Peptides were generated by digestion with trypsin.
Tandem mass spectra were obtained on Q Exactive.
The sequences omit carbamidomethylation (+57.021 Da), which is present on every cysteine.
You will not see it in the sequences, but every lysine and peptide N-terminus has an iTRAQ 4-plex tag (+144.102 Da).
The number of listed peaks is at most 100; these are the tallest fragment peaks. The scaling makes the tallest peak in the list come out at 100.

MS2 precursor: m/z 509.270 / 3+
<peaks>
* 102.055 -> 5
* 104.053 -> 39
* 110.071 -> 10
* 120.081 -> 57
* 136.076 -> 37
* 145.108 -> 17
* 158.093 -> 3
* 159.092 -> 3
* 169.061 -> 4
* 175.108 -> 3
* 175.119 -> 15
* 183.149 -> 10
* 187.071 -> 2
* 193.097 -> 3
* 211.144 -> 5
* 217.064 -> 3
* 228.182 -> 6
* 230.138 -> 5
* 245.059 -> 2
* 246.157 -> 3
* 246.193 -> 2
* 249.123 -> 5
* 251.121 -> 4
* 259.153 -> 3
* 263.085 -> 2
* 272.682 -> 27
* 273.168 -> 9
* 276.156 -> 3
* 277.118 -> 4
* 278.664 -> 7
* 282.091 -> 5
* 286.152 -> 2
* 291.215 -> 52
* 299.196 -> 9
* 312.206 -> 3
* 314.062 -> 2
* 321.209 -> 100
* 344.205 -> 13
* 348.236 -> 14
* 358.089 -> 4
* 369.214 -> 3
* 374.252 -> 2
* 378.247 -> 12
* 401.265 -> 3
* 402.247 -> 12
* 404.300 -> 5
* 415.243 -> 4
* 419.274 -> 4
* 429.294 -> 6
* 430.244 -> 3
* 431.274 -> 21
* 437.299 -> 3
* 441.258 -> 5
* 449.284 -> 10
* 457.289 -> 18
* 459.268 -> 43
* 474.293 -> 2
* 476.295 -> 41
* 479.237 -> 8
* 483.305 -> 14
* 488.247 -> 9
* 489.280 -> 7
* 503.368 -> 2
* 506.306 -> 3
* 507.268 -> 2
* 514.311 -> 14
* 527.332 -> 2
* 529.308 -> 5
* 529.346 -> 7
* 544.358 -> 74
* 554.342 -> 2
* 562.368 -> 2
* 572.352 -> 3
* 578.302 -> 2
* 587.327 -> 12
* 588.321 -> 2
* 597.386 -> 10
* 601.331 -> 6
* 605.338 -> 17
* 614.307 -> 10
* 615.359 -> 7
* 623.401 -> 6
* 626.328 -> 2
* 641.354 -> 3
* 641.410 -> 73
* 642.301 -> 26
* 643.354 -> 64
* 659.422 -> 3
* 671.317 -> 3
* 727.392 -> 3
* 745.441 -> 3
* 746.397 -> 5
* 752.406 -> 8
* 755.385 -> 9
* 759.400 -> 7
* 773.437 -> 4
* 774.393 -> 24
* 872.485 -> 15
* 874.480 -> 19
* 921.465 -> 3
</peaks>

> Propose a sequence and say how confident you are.
QAIGEMFEGQK
Certainty: 99%
Competing matches: none

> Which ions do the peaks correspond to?
291.215 → y1 +K
419.274 → y2 +Q
476.295 → y3 +G
605.338 → y4 +E
752.406 → y5 +F
273.168 → b1 +Q
344.205 → b2 +A
457.289 → b3 +I
514.311 → b4 +G
643.354 → b5 +E
774.393 → b6 +M
921.465 → b7 +F
401.265 → y2-H2O
402.247 → y2-NH3
459.268 → y3-NH3
230.138 → y3-NH3++
587.327 → y4-H2O
626.328 → b5-NH3
429.294 → a3
615.359 → a5
746.397 → a6
102.055 → immonium E
104.053 → immonium M
120.081 → immonium F
145.108 → intact tag

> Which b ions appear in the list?
b1, b2, b3, b4, b5, b6 and b7.

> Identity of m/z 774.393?
The peak at m/z 774.393 is assigned to b6, which represents the first 6 residues (QAIGEM), charge 1+.

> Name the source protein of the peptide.
Ciliary microtubule inner protein 4 (Cimip4, Q9D9J2), residues 154 to 164.

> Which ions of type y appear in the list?
y1, y2, y3, y4 and y5.